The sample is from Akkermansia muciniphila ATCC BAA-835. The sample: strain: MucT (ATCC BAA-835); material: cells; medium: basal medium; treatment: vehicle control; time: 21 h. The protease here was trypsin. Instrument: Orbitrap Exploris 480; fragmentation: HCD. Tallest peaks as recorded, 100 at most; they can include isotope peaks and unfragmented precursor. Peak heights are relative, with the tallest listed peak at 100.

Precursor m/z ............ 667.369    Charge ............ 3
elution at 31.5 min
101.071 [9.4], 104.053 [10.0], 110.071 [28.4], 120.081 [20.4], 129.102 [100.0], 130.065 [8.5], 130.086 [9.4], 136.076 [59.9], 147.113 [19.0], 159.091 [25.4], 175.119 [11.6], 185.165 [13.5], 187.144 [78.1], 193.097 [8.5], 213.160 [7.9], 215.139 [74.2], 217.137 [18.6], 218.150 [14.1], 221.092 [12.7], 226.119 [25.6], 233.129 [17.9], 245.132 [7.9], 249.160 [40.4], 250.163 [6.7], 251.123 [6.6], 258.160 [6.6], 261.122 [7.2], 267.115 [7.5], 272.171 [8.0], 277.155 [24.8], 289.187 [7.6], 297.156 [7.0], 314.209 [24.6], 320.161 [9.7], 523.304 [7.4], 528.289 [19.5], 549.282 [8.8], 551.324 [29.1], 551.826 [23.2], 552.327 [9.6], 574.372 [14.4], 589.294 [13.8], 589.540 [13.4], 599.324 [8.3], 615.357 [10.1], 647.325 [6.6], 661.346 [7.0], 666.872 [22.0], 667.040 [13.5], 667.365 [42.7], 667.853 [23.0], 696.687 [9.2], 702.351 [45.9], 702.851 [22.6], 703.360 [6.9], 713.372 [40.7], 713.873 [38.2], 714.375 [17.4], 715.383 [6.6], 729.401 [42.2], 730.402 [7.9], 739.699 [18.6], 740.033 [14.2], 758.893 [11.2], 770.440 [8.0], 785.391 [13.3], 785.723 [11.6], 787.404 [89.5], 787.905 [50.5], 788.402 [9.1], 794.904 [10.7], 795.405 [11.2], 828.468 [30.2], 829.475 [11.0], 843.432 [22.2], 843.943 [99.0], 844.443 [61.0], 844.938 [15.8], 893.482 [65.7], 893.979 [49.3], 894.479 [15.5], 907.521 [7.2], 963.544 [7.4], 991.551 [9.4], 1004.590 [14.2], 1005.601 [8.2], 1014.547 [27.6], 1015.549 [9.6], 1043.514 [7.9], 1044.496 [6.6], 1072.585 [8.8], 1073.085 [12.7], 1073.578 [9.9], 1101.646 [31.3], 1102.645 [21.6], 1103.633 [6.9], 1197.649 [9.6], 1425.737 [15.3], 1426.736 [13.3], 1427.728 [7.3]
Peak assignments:
y1 +K: 147.113
y2 +A: 218.150
y3 +A: 289.187
y14^2: 702.351
y15^2 +L: 758.893
y16^2 +G: 787.404
y17^2 +L: 843.943
y18^2 +V: 893.482
b2 +TL: 215.139
b3 +V: 314.209
y1-H2O: 129.102
y1-NH3: 130.086
a2: 187.144
p^3: 667.365
imm. M: 104.053
y14^2+i: 702.851
y16^2+i: 787.905
y16^2+2i: 788.402
y17^2+i: 844.443
y17^2+2i: 844.938
y18^2+i: 893.979
y18^2+2i: 894.479
Candidate peptides:
1. TLVLGLPVRMDGTEGTAAAK [fair]
2. TLVLGIPVRMDGTEGTAAAK [speculative]